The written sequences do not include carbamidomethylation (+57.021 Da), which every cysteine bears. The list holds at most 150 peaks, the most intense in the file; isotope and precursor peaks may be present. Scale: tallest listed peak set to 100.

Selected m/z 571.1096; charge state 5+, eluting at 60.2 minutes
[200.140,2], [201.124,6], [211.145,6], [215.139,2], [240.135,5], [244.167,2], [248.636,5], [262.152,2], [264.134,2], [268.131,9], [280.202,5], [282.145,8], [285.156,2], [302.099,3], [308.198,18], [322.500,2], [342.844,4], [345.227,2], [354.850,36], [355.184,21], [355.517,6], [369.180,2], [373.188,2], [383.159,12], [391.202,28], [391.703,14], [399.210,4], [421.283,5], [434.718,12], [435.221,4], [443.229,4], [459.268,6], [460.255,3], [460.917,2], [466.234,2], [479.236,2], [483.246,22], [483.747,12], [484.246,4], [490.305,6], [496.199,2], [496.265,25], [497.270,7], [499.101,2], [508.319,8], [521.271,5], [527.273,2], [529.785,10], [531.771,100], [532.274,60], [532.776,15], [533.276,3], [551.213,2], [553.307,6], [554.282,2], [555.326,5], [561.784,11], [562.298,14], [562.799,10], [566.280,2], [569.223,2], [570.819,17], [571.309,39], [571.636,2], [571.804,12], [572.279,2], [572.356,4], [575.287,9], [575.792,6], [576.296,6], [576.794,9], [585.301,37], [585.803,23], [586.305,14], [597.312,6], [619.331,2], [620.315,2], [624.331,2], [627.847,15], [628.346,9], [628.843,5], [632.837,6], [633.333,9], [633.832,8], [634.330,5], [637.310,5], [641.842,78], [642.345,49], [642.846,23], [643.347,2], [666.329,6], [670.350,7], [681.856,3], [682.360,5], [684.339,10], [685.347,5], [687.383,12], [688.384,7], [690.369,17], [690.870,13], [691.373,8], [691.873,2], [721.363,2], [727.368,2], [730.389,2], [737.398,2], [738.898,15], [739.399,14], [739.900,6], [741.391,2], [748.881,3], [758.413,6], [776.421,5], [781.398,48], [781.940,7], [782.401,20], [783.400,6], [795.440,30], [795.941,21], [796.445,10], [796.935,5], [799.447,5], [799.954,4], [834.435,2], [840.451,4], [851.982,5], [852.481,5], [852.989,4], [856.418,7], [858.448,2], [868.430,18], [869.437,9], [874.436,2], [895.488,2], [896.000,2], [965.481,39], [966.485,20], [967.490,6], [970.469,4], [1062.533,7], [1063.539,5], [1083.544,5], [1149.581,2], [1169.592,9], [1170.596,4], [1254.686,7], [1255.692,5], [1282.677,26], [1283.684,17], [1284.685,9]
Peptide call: AKQDLRAEEQLPPLLSPPSPSTPHSR
Posterior probability: 99%
Modified residues: none | Chemical formula: C124H203N37O40 | Calculated monoisotopic mass: 2850.4988 Da | Precursor error: +4.5 ppm | Backbone bonds with an ion: 18 of 25 | Observed mass: 2850.512 Da
Fragment assignments: 200.140 b2; 201.124 LS internal; 211.145 LP internal; 248.636 y4²⁺; 262.152 y2; 264.134 SPP-H2O internal; 282.145 SPP internal; 308.198 LPP internal; 322.500 y9³⁺; 354.850 y10³⁺; 355.184 y10³⁺ M+1; 355.517 y10³⁺ M+2; 369.180 SPPS internal; 391.202 y7²⁺; 391.703 y7²⁺ M+1; 399.210 y3; 421.283 LPPL internal; 434.718 y8²⁺; 435.221 y8²⁺ M+1; 443.229 b4; 466.234 PPSPS internal; 479.236 y4-NH3; 483.246 y9²⁺; 483.747 y9²⁺ M+1; 484.246 y9²⁺ M+2; 496.265 y4; 497.270 y4 M+1; 521.271 b9²⁺; 531.771 y10²⁺; 532.274 y10²⁺ M+1; 532.776 y10²⁺ M+2; 533.276 y10²⁺ M+3; 566.280 y11-H2O²⁺; 575.287 y11²⁺; 575.792 y11²⁺ M+1; 576.296 y11²⁺ M+2; 585.301 b10²⁺; 585.803 b10²⁺ M+1; 586.305 b10²⁺ M+2; 597.312 y5; 632.837 b11-H2O²⁺; 633.333 b11-NH3²⁺; 633.832 b11-NH3²⁺ M+1; 634.330 b11-NH3²⁺ M+2; 641.842 b11²⁺; 642.345 b11²⁺ M+1; 642.846 b11²⁺ M+2; 643.347 b11²⁺ M+3; 666.329 y6-H2O; 681.856 b12-NH3²⁺; 684.339 y6; 685.347 y6 M+1; 690.369 b12²⁺; 690.870 b12²⁺ M+1; 691.373 b12²⁺ M+2; 691.873 b12²⁺ M+3; 730.389 b13-NH3²⁺; 738.898 b13²⁺; 739.399 b13²⁺ M+1; 739.900 b13²⁺ M+2; 776.421 y15-H2O²⁺; 781.398 y7; 782.401 y7 M+1; 783.400 y7 M+2; 795.440 b14²⁺; 795.941 b14²⁺ M+1; 796.445 b14²⁺ M+2; 851.982 b15²⁺; 852.481 b15²⁺ M+1; 852.989 b15²⁺ M+2; 868.430 y8; 869.437 y8 M+1; 895.488 b16²⁺; 965.481 y9; 966.485 y9 M+1; 967.490 y9 M+2; 1062.533 y10; 1063.539 y10 M+1; 1169.592 b10; 1170.596 b10 M+1; 1254.686 a11; 1255.692 a11 M+1; 1282.677 b11; 1283.684 b11 M+1; 1284.685 b11 M+2

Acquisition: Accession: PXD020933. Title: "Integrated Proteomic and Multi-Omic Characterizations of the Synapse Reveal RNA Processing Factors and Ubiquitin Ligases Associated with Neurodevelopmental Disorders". Species listed for the study: Homo sapiens and Mus musculus. PSD fractionation (sucrose/Triton/deoxycholate) or antibody immunoprecipitation from cortex lysate; SDS-PAGE, gel slices trypsin-digested, peptides extracted, stage-tip desalting; nanoLC (EASY-nLC1200) on Q Exactive Plus Orbitrap. The sample: material: cortex; genotype: wild type; treatment: immunoprecipitation with anti-CUL3; time: adult; extract: immunoprecipitate. The peptides come from proteins digested with trypsin. Peptide fragmentation: HCD.